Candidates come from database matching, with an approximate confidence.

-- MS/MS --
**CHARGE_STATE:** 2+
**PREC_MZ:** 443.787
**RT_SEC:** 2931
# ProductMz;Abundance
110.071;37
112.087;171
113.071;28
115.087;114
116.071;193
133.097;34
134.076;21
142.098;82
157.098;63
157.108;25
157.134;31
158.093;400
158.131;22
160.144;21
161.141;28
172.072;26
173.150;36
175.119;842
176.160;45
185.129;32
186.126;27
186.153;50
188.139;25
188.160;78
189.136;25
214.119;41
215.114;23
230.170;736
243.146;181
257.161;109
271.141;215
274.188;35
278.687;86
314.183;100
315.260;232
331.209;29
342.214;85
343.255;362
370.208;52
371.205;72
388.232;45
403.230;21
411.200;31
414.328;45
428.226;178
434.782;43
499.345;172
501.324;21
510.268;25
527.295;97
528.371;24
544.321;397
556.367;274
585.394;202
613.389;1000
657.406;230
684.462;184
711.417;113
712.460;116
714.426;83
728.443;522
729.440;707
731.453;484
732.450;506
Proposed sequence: [+229.1629]-LVGGGVR
Estimated probability: 99%
Alternative assignments: -
Modifications: a TMT 6/10/11-plex tag on the N-terminus
Elemental formula: C36[13C]4H72N11[15N]O10
Calculated monoisotopic mass: 885.5599 Da
Explained intensity: 60%
Cleavages seen: 5 of 6
Neutral mass: 885.559 Da
Stretches of unproven order: V2-G3
Annotated peaks: 112.087 -> Imm-R-17 | 157.098 -> internal VG | 157.108 -> y_1-18 | 158.093 -> y_1-17 | 172.072 -> internal GGG | 175.119 -> y_1 | 214.119 -> internal VGG | 230.170 -> intact tag | 257.161 -> y_2-17 | 271.141 -> internal VGGG | 274.188 -> y_2 | 314.183 -> y_3-17 | 315.260 -> a_1 | 331.209 -> y_3 | 343.255 -> b_1 | 371.205 -> y_4-17 | 388.232 -> y_4 | 414.328 -> a_2 | 428.226 -> y_5-17 | 434.782 -> p-18^2+ | 499.345 -> b_3 | 527.295 -> y_6-17 | 528.371 -> a_4 | 544.321 -> y_6 | 556.367 -> b_4 | 585.394 -> a_5 | 613.389 -> b_5 | 684.462 -> a_6 | 712.460 -> b_6

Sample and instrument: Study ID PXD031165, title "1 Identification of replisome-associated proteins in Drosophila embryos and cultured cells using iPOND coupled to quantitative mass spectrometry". The sample analysed here came from Drosophila melanogaster. Digestion of the proteins employed trypsin. Which fragmentation method? HCD.